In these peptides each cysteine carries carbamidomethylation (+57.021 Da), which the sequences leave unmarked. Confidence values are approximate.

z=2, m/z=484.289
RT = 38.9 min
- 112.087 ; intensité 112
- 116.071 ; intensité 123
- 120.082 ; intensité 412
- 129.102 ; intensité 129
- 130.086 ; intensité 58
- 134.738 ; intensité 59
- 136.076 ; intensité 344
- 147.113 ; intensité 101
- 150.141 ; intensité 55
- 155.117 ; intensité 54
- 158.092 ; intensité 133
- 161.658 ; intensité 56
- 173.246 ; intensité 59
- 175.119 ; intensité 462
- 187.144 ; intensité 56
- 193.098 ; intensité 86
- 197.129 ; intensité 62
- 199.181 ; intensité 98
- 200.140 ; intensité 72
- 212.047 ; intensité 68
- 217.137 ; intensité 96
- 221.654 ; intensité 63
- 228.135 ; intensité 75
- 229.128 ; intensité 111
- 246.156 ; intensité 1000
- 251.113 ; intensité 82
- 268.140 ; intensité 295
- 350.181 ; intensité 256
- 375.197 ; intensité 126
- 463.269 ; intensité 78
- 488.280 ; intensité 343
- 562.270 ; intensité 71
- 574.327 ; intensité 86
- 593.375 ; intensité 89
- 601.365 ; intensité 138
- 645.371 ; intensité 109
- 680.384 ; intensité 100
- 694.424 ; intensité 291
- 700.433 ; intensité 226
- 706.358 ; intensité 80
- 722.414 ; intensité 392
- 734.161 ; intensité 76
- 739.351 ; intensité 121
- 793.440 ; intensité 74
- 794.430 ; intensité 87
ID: [Gln->pyro-Glu]-QRVLLEAR
How sure: 0.99
Other candidates: none in contention
Mods: cyclisation to pyroglutamate on the N-terminus; Chemical formula: C42H74N14O12; Matched intensity: 59%; Order not fixed by the main ion series: Q1-R2
Peaks accounted for:
Imm-R-NH3: 112.087
y(1)-NH3: 158.092
y(1): 175.119
y(2)-NH3: 229.128
y(2): 246.156
b(2)-NH3: 251.113
b(2): 268.140
b(3)-NH3: 350.181
y(3): 375.197
b(4)-NH3: 463.269
y(4): 488.280
b(5): 593.375
y(5): 601.365
a(6): 694.424
y(6): 700.433
b(6): 722.414

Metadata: Organisms in this study: Homo sapiens and Mus musculus. Conditions of this sample: strain: AsPC-1 (pancreatic cancer cell line); material: exosomes from cell culture supernatant; extract: sequential ultracentrifugation, tryptic digest. The peptides result from digestion with trypsin. Method used for fragmentation: HCD.